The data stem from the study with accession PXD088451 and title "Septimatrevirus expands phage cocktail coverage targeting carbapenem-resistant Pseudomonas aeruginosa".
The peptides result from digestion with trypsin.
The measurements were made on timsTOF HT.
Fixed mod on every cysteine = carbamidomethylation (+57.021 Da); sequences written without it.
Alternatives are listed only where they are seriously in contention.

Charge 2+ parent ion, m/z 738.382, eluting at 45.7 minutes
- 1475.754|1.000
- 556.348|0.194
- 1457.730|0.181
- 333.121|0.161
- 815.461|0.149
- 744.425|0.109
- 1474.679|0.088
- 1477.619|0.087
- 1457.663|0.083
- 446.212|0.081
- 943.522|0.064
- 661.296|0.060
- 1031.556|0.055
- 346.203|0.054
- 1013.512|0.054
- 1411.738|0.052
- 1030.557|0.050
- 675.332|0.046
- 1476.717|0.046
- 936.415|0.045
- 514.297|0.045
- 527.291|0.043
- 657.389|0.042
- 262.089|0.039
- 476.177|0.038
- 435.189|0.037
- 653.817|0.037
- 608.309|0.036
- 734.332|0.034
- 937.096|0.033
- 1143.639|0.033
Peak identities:
346.203 → y3 +AQK
556.348 → y5 +PL
657.389 → y6 +T
744.425 → y7 +S
815.461 → y8 +A
943.522 → y9 +Q
1030.557 → y10 +S
1143.639 → y11 +L
262.089 → b2 +M(+15.99)N
333.121 → b3 +A
446.212 → b4 +L
661.296 → b6 +SQ
1013.512 → y10-NH3
1475.754 → precursor
1031.556 → y10 isotope
Top hit: M(+15.99)NALSQASTPLAQK - secure
PTMs: oxidation on M1
Matched intensity: 70%
Bond coverage: 9 of 13
Precursor neutral mass: 1474.749 Da
Stretches of unproven order: M1-N2, P10-L11, A12-K14